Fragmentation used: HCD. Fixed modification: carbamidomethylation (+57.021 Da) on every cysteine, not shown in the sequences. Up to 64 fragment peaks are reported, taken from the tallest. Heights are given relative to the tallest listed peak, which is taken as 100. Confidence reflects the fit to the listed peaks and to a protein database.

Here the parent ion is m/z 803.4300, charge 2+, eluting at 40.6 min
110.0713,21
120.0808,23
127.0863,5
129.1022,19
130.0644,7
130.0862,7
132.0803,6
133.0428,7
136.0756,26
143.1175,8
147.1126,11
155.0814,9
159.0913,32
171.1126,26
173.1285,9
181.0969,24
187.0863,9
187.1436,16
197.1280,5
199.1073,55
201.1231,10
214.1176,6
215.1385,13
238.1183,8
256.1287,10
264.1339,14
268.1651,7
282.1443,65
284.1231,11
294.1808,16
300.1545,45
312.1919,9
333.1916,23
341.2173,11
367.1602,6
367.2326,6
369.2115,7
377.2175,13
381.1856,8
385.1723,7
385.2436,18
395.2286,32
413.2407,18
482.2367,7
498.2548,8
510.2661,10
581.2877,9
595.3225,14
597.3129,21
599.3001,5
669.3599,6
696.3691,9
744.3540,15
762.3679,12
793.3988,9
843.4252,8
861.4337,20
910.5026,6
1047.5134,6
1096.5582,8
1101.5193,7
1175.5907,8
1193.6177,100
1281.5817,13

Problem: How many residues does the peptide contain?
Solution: The peptide has 14 residues.

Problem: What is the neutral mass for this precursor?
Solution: Neutral mass = 2 × (m/z − 1.00728) = 1604.845 Da.

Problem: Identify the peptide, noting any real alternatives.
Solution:
- TPTLPGETLTYVWK (99%)

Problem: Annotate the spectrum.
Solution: 1193.6177 (y10), 282.1443 (b3-H2O), 199.1073 (b2), 300.1545 (b3), 159.0913 (imm. W), 395.2286 (b4-H2O), 171.1126 (a2), 136.0756 (imm. Y), 181.0969 (b2-H2O), 333.1916 (y2), 597.3129 (y10^2), 129.1022 (y1-H2O), 413.2407 (b4), 385.2436 (a4), 187.1436 (int TL-CO), 294.1808 (int PTL-H2O), 595.3225 (y4), 215.1385 (int TL), 147.1126 (y1), 284.1231 (int PGE), 312.1919 (int PTL), 155.0814 (int PG), 1096.5582 (y9), 498.2548 (int PGETL), 385.1723 (int PGET), 130.0862 (y1-NH3), 369.2115 (int TLPG), 268.1651 (int LPG), 127.0863 (int PG-CO), 599.3001 (int PGETLT), 197.1280 (int TL-H2O)